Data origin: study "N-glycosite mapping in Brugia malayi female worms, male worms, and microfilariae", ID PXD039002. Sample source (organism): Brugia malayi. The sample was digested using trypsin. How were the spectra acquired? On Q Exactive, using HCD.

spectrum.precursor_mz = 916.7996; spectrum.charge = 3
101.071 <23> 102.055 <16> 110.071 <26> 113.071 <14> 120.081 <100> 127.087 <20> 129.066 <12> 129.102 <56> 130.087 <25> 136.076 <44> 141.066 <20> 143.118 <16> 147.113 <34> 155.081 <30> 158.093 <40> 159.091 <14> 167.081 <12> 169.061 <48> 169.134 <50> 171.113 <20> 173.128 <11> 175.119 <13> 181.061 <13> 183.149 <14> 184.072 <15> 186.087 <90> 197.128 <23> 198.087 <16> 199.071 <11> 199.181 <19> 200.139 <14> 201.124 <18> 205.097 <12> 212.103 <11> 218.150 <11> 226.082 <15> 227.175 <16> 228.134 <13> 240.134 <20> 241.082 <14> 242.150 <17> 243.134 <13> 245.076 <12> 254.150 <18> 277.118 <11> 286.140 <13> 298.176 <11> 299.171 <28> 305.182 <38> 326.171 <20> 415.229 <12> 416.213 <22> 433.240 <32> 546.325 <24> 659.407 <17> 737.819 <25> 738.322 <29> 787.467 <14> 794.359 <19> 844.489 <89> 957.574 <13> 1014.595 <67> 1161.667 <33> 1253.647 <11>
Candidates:
1. NAGPVEFEKEEEDIFGLGQLLQSAK (0.99)
Elemental formula: C122H190N30O42
Theoretical neutral mass: 2747.3654 Da
Precursor error: +4.2 ppm
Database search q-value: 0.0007
Order not fixed by the main ion series: N1-A2, P4-D13
Annotated peaks:
101.071,imm Q
102.055,imm E
120.081,imm F
127.087,int(GP-CO)
129.066,int(AG)
129.102,y1-H2O
130.087,y1-NH3
143.118,int(GL-CO)
147.113,y1
155.081,int(GP)
158.093,a2
169.061,b2-NH3
169.134,int(PV-CO)
171.113,int(GL)
186.087,b2
197.128,int(PV)
199.181,int(LL-CO)
200.139,y2-H2O
201.124,y2-NH3
205.097,int(FG)
218.150,y2
226.082,b3-NH3
227.175,int(LL)
228.134,int(GLG)
242.150,int(QL)
245.076,int(ED)
254.150,int(GPV)
277.118,int(EF)
299.171,int(LGQ)
305.182,y3
326.171,int(PVE)
415.229,y4-H2O
416.213,y4-NH3
433.240,y4
546.325,y5
659.407,y6
737.819,b13^2
738.322,b13^2 M+1
787.467,y7
794.359,b14^2
844.489,y8
957.574,y9
1014.595,y10
1161.667,y11
1253.647,y22^2